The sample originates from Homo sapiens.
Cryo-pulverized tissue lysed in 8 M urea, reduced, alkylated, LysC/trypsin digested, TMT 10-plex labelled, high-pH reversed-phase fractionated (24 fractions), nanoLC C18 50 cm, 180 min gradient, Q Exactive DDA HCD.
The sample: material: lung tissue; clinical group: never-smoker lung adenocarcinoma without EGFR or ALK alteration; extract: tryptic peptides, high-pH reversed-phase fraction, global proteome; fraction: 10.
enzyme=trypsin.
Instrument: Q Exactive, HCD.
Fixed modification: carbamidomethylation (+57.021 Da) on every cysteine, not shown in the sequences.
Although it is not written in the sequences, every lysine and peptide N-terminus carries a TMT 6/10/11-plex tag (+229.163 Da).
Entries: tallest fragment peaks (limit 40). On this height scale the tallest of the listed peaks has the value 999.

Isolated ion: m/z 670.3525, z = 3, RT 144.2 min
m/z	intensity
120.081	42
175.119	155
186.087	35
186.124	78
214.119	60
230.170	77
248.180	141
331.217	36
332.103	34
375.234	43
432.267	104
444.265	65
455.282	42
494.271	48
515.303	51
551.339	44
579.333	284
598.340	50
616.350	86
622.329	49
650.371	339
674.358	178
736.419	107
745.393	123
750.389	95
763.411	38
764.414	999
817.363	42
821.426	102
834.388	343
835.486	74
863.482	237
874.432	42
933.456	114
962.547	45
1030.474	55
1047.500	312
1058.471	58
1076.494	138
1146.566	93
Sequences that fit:
1. TTFANVVNVCGNQSIR - very high, 99%
PTMs: only the fixed ones; Chemical formula: C82[13C]4H142N25[15N]O27S; Explained intensity: 78%; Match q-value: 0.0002; From protein: Eosinophil cationic protein (RNASE3, P12724); Protein positions: 73-88; Order not shown by the fragments: G11-Q13, S14-I15
Peaks accounted for:
175.119 y1
375.234 y3
674.358 y6
834.388 y7
933.456 y8
1047.500 y9
1146.566 y10
331.217 b1
432.267 b2
579.333 b3
650.371 b4
764.414 b5
863.482 b6
962.547 b7
817.363 y7-NH3
1030.474 y9-NH3
551.339 a3
736.419 a5
835.486 a6
186.087 int(AN)
186.124 int(NV-CO)
214.119 int(NV)
332.103 int(CGN)
120.081 Imm-F
230.170 whole tag
Probable second peptide in the scan: VDATEESDLAQQYGVR, 3+, precursor 670.67. Ions: b2 444.265, y4 494.271, b3 515.303, b4 616.350, y5 622.329, b5 745.393, y6 750.389, y7 821.426, b6 874.432, b8 1076.494